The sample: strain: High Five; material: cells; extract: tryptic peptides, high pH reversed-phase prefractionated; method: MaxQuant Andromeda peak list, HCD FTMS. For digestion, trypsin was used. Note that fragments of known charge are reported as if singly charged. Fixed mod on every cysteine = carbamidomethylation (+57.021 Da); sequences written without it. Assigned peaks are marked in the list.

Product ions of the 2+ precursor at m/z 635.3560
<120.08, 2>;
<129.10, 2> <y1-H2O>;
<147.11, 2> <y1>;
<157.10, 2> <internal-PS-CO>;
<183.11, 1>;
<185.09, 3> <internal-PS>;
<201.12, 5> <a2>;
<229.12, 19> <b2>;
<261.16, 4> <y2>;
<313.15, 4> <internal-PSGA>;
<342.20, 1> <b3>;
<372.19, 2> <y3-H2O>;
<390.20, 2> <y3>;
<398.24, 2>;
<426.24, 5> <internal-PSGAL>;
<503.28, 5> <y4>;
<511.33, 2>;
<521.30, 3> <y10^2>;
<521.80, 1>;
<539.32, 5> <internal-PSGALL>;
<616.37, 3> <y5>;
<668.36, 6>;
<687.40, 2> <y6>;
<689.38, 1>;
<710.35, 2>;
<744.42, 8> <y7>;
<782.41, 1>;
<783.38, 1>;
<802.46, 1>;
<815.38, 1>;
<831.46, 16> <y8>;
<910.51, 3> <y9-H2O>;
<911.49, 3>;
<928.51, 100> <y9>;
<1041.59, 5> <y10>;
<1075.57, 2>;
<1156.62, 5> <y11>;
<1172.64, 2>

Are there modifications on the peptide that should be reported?
No modifications to list.

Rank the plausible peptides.
IDIPSGALLENK
Estimated probability: 99%
Competing matches: none in contention

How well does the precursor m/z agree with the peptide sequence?
Computed m/z 635.3561, giving -0.1 ppm error.